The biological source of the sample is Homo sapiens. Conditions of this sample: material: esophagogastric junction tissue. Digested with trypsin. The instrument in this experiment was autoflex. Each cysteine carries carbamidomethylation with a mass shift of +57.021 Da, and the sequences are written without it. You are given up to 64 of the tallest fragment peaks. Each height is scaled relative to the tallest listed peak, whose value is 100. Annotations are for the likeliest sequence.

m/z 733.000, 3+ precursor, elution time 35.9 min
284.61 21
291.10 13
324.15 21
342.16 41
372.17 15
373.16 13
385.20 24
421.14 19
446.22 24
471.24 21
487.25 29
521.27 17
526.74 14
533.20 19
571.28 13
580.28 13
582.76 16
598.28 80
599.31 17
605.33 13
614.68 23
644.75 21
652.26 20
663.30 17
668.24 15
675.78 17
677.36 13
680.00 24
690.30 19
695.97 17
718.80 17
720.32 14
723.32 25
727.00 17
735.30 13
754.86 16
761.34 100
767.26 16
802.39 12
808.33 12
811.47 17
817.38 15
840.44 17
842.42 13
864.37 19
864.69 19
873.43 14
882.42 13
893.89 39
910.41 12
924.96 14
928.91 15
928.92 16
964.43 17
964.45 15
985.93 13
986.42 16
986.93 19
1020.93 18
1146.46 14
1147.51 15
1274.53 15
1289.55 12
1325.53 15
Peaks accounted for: y6 677.36; y9 +GDD 964.43; y15^2 864.37; y18^2 +DAG 985.93; b3 +(+26.02)-LSD 342.16; b6 +AGQ 598.28; b7 +Y 761.34; y19-NH3^2 1020.93; b3-H2O 324.15; parent-H2O^3 727.00
Candidate peptides:
#1 (+26.02)-LSDAGQYLCQAGDDSNSNKK [tentative]
Observed mass: 2195.978 Da